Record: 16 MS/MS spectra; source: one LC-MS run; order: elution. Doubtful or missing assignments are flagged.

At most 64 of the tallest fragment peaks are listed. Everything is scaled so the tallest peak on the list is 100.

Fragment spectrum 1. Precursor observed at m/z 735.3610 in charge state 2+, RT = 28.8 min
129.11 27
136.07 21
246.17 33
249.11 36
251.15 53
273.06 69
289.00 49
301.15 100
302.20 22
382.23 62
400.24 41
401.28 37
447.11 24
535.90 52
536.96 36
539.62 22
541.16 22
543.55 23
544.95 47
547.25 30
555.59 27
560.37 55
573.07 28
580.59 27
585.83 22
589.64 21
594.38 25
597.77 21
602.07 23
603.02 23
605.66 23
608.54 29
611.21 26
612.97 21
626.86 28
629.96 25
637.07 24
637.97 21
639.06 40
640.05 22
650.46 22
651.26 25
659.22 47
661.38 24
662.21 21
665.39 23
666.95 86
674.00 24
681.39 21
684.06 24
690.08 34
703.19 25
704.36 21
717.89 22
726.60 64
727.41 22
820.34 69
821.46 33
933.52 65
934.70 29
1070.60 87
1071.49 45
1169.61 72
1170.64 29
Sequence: HYVHLSADEATAR - 99%
Calculated monoisotopic mass: 1468.7059 Da
Precursor mass error: +1.1 ppm
Bonds covered: 7 of 12
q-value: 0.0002
What each peak is: 301.15 b2; 1070.60 y10; 666.95 y12^2; 1169.61 y11; 273.06 a2; 820.34 y8; 933.52 y9; 726.60 p-H2O^2; 382.23 b3-H2O; 535.90 y10^2; 1071.49 y10+i; 400.24 b3; 821.46 y8+i; 246.17 y2; 547.25 y5; 1170.64 y11+i; 934.70 y9+i; 650.46 b5; 612.97 b11^2; 136.07 immonium Y

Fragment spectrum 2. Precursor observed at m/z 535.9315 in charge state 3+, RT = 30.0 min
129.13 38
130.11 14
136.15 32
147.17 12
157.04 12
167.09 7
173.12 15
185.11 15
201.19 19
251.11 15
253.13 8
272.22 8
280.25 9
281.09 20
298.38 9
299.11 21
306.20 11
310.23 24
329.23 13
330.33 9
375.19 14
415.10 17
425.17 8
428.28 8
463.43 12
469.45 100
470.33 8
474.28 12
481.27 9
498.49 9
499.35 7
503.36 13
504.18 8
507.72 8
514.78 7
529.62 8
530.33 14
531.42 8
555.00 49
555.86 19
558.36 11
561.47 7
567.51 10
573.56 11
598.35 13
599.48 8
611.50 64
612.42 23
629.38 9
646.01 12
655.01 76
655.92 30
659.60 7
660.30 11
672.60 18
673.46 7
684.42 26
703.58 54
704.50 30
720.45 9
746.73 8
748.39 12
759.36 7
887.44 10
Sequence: LSPSLGESSHHVCPR - 90%
What each peak is: 469.45 y13^3; 655.01 y12^2; 611.50 y5 or y11^2; 703.58 y13^2; 555.00 y10^2; 684.42 b7; 201.19 b2; 173.12 a2; 375.19 y3; 530.33 p-H2O^3; 474.28 y4; 748.39 y6; 306.20 y5^2; 298.38 b3; 280.25 b3-H2O; 272.22 y2

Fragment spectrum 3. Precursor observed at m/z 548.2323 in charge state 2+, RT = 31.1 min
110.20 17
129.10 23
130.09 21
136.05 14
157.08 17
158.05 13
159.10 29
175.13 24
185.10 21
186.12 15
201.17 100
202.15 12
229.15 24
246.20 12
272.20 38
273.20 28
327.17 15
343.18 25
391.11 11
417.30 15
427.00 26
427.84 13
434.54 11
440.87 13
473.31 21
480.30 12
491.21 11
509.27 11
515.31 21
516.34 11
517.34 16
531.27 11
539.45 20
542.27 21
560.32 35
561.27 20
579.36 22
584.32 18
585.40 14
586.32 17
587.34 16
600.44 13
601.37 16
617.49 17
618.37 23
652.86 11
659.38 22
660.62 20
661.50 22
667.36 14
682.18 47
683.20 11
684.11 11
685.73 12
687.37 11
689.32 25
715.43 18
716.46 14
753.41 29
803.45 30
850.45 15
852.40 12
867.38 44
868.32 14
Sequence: DINACGEM[+15.9949]AR - 90%
What each peak is: 201.17 a2; 682.18 y6; 867.38 y8; 753.41 y7; 343.18 b3; 229.15 b2; 175.13 y1; 579.36 y5; 539.45 p-H2O^2; 868.32 y8+i; 246.20 y2; 683.20 y6+i

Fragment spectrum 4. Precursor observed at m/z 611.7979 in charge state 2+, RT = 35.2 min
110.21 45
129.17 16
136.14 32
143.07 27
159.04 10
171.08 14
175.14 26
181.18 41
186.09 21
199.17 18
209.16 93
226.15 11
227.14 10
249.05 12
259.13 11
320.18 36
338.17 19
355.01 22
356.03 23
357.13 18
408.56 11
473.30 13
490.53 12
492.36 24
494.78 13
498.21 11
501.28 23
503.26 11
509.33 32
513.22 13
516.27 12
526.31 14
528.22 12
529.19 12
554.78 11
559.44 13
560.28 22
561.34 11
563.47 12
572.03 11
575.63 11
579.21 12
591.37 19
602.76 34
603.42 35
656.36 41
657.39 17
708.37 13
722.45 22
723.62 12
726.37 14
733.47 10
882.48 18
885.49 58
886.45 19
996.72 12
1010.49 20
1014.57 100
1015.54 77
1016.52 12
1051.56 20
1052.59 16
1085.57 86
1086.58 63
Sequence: HAEYMTTLTR - 99%
Calculated monoisotopic mass: 1221.5812 Da
Precursor mass error: +0.0 ppm
Bonds covered: 7 of 9
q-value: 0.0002
What each peak is: 1014.57 y8; 209.16 b2; 1085.57 y9; 1015.54 y8+i; 1086.58 y9+i; 885.49 y7; 181.18 a2; 320.18 b3-H2O; 602.76 p-H2O^2; 136.14 immonium Y; 175.14 y1; 501.28 b4; 722.45 y6; 886.45 y7+i; 591.37 y5; 338.17 b3; 473.30 a4 or y4-NH3; 723.62 y6+i; 733.47 b6

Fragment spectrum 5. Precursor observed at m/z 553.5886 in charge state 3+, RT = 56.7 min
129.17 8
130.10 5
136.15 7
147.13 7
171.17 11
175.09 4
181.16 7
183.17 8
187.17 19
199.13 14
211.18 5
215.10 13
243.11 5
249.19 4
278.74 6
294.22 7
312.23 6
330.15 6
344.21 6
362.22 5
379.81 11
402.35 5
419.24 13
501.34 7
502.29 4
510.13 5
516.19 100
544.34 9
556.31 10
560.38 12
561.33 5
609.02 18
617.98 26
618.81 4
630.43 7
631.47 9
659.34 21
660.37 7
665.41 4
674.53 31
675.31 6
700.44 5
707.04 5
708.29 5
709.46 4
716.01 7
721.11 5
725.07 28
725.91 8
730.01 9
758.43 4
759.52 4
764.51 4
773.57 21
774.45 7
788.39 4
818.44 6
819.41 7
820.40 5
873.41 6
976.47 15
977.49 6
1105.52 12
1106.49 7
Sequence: IPTLEECDVCHGSGAK - 90%
What each peak is: 516.19 y15^3; 674.53 y13^2; 725.07 y14^2; 617.98 y12^2; 773.57 y15^2; 659.34 y7; 609.02 y12-H2O^2; 976.47 y10; 419.24 y5; 1105.52 y11; 379.81 y8^2; 556.31 y6; 544.34 y11-H2O^2; 183.17 a2; 129.17 y1-H2O; 1106.49 y11+i; 147.13 y1; 660.37 y7+i; 294.22 b3-H2O; 312.23 b3; 977.49 y10+i; 278.74 y6^2; 330.15 y7^2; 344.21 y4-H2O; 873.41 y9; 211.18 b2; 362.22 y4; 758.43 y8

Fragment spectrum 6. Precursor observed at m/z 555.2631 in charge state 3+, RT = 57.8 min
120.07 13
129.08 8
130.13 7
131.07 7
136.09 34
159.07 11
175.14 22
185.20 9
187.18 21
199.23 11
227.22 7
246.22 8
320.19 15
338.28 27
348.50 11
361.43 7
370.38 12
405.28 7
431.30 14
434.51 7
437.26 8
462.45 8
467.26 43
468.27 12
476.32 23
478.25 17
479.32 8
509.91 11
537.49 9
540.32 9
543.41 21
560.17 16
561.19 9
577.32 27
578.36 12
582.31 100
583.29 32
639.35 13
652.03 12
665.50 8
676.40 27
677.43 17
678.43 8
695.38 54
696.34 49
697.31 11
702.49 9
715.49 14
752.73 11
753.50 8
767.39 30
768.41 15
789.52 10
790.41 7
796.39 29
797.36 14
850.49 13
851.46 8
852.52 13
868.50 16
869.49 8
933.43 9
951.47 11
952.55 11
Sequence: GELHCVGATTLDEYR - 90%
What each peak is: 582.31 y4; 695.38 y5; 467.26 y3; 136.09 immonium Y; 583.29 y4+i; 767.39 b8; 796.39 y6; 338.28 y2; 175.14 y1; 187.18 b2; 868.50 b9; 320.19 y2-H2O or b6^2; 768.41 b8+i; 797.36 y6+i; 639.35 b6; 468.27 y3+i; 951.47 b10-H2O or y8-NH3; 348.50 y5^2 or b7^2; 159.07 a2; 540.32 b5; 869.49 b9+i; 437.26 b4

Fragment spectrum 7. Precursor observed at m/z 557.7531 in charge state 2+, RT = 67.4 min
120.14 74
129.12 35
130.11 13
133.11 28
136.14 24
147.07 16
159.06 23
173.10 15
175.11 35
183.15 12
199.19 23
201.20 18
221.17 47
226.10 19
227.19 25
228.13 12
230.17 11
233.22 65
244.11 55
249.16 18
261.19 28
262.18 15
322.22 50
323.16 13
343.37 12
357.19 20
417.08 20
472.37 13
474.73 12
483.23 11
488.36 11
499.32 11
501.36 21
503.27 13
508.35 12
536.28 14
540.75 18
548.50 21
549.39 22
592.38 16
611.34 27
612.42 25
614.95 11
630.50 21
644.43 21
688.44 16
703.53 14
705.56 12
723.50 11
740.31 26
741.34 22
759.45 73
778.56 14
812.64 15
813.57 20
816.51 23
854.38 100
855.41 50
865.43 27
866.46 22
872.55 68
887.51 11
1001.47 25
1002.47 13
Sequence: LFNECADFR - 90%
What each peak is: 854.38 y7; 120.14 immonium F; 233.22 a2; 322.22 y2; 855.41 y7+i; 175.11 y1; 261.19 b2; 611.34 y5; 740.31 y6; 1001.47 y8; 501.36 y8^2; 357.19 b3-H2O; 1002.47 y8+i; 508.35 y4

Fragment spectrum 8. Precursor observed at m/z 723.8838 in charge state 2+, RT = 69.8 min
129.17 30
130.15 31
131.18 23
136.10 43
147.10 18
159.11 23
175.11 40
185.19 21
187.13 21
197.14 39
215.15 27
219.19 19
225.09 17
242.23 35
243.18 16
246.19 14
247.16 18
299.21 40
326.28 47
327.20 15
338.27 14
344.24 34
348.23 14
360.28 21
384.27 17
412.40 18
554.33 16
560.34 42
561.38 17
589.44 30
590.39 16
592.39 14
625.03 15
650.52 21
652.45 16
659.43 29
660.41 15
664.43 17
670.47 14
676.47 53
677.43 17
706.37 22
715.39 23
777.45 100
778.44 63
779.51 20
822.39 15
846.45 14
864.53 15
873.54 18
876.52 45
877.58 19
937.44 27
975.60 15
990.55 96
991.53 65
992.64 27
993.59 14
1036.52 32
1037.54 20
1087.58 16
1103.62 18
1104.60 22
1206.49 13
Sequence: LTEINVTSPTCIR - 90%
What each peak is: 777.45 y7; 990.55 y9; 991.53 y9+i; 778.44 y7+i; 676.47 y6; 326.28 b3-H2O; 876.52 y8; 175.11 y1; 197.14 b2-H2O; 344.24 b3; 589.44 y5; 215.15 b2; 187.13 a2; 877.58 y8+i; 1103.62 y10; 677.43 y6+i; 652.45 b6-H2O; 554.33 b5-NH3; 670.47 b6

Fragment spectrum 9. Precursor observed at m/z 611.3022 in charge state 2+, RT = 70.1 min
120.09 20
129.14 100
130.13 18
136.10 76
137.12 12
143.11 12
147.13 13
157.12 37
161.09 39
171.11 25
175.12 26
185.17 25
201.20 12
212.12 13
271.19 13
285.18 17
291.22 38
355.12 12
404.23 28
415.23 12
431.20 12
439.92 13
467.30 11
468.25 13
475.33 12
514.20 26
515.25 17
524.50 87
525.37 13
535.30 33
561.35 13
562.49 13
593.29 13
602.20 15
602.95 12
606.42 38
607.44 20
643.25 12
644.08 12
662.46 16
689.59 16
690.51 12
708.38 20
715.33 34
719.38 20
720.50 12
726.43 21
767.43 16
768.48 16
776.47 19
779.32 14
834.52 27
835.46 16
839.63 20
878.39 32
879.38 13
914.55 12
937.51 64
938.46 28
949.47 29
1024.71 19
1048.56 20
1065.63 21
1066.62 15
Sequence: GVQCDLAMIGSK - 90%
What each peak is: 129.14 a2; 524.50 y10-H2O^2; 937.51 y9; 606.42 y6; 291.22 y3; 157.12 b2; 535.30 y5; 404.23 y4; 938.46 y9+i; 834.52 y8; 1065.63 y10; 607.44 y6+i; 719.38 y7; 1048.56 y10-NH3; 285.18 b3; 835.46 y8+i; 1066.62 y10+i; 147.13 y1; 720.50 y7+i; 475.33 a5; 914.55 b9-NH3

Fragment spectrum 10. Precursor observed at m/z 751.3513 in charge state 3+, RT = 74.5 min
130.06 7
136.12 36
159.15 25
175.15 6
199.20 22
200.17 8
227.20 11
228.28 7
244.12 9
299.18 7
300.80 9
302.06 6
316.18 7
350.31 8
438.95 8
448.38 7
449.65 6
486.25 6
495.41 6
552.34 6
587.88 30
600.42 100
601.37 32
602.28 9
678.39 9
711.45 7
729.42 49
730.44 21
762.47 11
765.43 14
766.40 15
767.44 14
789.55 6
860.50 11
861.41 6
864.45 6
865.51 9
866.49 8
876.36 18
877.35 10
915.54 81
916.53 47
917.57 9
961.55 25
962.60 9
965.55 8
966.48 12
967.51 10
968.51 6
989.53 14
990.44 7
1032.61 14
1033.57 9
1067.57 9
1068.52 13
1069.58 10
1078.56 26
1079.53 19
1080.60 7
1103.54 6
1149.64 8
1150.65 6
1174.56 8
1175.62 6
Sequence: DKCEQSANINAYWEPNTLR - 45%; or DKCEQSANLNAYWEPNTLR - 45%
Leucine and isoleucine cannot be told apart here.
What each peak is (top candidate): 600.42 y5; 915.54 y7; 729.42 y6; 916.53 y7+i; 136.12 immonium Y; 601.37 y5+i; 587.88 b11^2; 1078.56 y8; 159.15 immonium W; 730.44 y6+i; 1079.53 y8+i; 876.36 b8; 989.53 b9; 762.47 b13^2 or b7; 227.20 b2-NH3; 877.35 b8+i; 300.80 y5^2; 244.12 b2; 1149.64 y9; 438.95 b8^2; 1174.56 b11; 990.44 b9+i; 711.45 y6-H2O; 1175.62 b11+i; 1103.54 b10; 552.34 b10^2; 175.15 y1; 1150.65 y9+i; 495.41 b9^2

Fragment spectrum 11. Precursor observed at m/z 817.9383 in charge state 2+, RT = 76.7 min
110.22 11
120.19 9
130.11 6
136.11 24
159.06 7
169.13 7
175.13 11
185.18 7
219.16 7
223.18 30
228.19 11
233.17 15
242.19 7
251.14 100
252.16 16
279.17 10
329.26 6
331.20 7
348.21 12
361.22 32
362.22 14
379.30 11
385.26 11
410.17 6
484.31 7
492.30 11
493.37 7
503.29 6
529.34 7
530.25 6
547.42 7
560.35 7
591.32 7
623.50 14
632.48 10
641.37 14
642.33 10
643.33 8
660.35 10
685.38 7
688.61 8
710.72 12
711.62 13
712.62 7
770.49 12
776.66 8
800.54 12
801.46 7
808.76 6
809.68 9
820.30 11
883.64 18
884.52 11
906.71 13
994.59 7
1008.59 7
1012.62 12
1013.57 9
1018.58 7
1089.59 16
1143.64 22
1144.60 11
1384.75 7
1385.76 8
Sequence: HLQIMELEGAQLPR - 99%
Calculated monoisotopic mass: 1633.8610 Da
Precursor mass error: +0.6 ppm
Bonds covered: 9 of 13
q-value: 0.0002
What each peak is: 251.14 b2; 361.22 b3-H2O; 223.18 a2; 1143.64 y10; 883.64 y8; 233.17 b2-H2O; 641.37 y6; 623.50 b5 or y6-H2O; 1012.62 y9; 770.49 y7; 379.30 b3; 492.30 b4; 175.13 y1; 1144.60 y10+i; 385.26 y3; 884.52 y8+i; 1013.57 y9+i; 1384.75 y12

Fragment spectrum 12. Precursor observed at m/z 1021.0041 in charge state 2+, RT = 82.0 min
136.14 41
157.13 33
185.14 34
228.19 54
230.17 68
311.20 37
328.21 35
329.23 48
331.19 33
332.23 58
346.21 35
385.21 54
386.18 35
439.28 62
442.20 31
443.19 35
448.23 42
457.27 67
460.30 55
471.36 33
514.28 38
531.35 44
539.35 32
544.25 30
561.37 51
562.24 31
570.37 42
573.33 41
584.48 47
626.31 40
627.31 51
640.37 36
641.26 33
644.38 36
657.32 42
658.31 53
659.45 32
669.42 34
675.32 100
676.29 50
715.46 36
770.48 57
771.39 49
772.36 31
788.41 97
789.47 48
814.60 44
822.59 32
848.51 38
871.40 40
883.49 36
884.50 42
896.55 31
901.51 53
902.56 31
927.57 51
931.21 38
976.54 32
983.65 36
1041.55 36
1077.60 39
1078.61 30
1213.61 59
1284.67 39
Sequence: GAQNGCIIAGDNPDAALALEK - 90%
What each peak is: 1213.61 y12; 460.30 y4; 927.57 y9; 531.35 b6; 573.33 y5; 626.31 b7-H2O; 1284.67 y13; 644.38 y6 or b7; 715.46 y7; 1041.55 y10

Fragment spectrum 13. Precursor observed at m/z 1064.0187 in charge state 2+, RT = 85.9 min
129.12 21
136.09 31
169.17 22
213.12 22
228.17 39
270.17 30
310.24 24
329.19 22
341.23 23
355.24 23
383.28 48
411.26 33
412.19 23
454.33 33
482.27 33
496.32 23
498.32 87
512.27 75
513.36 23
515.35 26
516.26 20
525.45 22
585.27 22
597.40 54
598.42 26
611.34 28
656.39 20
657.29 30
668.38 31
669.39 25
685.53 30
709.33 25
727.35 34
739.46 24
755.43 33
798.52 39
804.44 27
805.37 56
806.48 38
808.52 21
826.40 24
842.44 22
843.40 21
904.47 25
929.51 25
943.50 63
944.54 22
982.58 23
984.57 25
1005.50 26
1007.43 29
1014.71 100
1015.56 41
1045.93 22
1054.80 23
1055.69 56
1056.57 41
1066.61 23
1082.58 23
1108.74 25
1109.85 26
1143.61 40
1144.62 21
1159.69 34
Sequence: VPDGLDSAAASSITCAGVTTYK - 90%
What each peak is: 1014.71 y21^2; 512.27 y4; 943.50 y9; 597.40 b6; 1143.61 y11; 727.35 a8; 482.27 b5; 411.26 y3; 755.43 b8; 454.33 a5; 668.38 y6; 136.09 immonium Y; 611.34 y5; 598.42 b6+i; 984.57 b11; 739.46 y7; 310.24 y2; 826.40 b9; 341.23 a4; 513.36 y4+i; 842.44 y8; 169.17 a2; 944.54 y9+i; 808.52 b9-H2O; 1144.62 y11+i; 129.12 y1-H2O; 656.39 a7

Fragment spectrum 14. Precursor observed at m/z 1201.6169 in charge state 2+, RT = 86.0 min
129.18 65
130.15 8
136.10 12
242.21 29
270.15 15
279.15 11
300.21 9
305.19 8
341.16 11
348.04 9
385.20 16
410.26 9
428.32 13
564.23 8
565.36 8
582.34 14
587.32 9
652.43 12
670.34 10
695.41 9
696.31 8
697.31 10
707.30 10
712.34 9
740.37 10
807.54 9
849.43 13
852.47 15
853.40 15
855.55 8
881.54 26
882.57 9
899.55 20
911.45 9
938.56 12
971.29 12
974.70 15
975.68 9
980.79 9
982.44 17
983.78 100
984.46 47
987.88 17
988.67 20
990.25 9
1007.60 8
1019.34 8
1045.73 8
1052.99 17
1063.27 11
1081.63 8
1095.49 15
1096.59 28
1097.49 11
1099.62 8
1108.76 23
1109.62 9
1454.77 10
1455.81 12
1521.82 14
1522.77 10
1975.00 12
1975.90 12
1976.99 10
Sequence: GELKPGDALPTESALQTEFGVSR - 90%
Calculated monoisotopic mass: 2401.2125 Da
Precursor mass error: +2.8 ppm
Bonds covered: 6 of 22
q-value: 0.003
What each peak is: 984.46 b19-H2O^2 or b19-NH3^2; 881.54 b9; 1108.76 y21^2; 853.40 a9 or y16^2; 582.34 b6; 1521.82 y14; 428.32 b4; 1975.00 y19; 1975.90 y19+i; 1522.77 y14+i; 697.31 b7; 740.37 a8 or b15^2; 882.57 b9+i; 410.26 b4-H2O; 300.21 b3; 565.36 y5 or b6-NH3; 564.23 b6-H2O; 1099.62 y21-H2O^2

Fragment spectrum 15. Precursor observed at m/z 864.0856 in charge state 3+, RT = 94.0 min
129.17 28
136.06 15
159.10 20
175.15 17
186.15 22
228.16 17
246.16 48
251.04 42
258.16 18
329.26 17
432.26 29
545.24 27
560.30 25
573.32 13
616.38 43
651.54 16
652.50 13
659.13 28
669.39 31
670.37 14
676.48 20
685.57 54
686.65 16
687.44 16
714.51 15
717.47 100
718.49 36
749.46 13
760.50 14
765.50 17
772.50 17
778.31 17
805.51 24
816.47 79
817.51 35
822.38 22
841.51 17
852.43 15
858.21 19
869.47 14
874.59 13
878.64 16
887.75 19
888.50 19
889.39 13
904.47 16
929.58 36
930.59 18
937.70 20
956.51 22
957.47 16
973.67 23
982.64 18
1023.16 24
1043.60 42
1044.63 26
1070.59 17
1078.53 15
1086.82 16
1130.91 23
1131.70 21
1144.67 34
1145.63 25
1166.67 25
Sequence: TDGKPAVCMACSGPGATNLVTAIADAR - 90%
What each peak is: 717.47 y7; 816.47 y8; 685.57 y14^2; 246.16 y2; 616.38 y6; 1043.60 y10; 718.49 y7+i; 929.58 y9; 817.51 y8+i; 1144.67 y11; 669.39 b7; 432.26 y4; 545.24 y5; 1044.63 y10+i; 1145.63 y11+i; 822.38 b18-H2O^2; 956.51 b10-H2O; 937.70 b20^2; 858.21 p-H2O^3; 930.59 y9+i; 175.15 y1; 228.16 y2-H2O; 772.50 b8; 765.50 b17-H2O^2; 670.37 b7+i

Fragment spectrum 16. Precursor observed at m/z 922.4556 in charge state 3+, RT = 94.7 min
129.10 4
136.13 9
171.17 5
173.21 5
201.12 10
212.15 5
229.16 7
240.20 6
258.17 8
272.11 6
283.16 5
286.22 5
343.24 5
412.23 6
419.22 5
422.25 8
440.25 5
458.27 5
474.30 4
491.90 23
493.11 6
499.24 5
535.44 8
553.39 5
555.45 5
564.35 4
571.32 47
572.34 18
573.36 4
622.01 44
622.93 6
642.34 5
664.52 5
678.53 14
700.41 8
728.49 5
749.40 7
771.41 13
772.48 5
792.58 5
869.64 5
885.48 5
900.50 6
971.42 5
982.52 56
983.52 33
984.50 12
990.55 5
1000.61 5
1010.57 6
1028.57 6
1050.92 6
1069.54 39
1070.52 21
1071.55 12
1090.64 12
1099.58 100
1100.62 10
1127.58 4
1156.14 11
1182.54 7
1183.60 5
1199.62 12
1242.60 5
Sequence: EALEKAEEAGVDLVEISPNAEPPVCR - 90%
What each peak is: 1099.58 a11; 982.52 y9; 571.32 y5 or b5; 622.01 b12^2; 1069.54 y10; 983.52 y9+i; 491.90 y9^2; 1070.52 y10+i; 678.53 b13^2; 771.41 y7 or b7; 201.12 b2; 700.41 y6; 535.44 y10^2; 1182.54 y11; 900.50 b8; 1010.57 b10-H2O; 1028.57 b10; 971.42 b9; 792.58 b15^2; 1242.60 b12; 869.64 y16^2; 1183.60 y11+i; 642.34 b6; 885.48 y8; 173.21 a2; 474.30 y4; 1127.58 b11; 564.35 b11^2

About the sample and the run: Proteins were subjected to digestion with trypsin. For these measurements the instrument was Orbitrap Fusion and fragmentation was done by HCD. Low-resolution MS/MS; allow 0.5 m/z on fragment masses.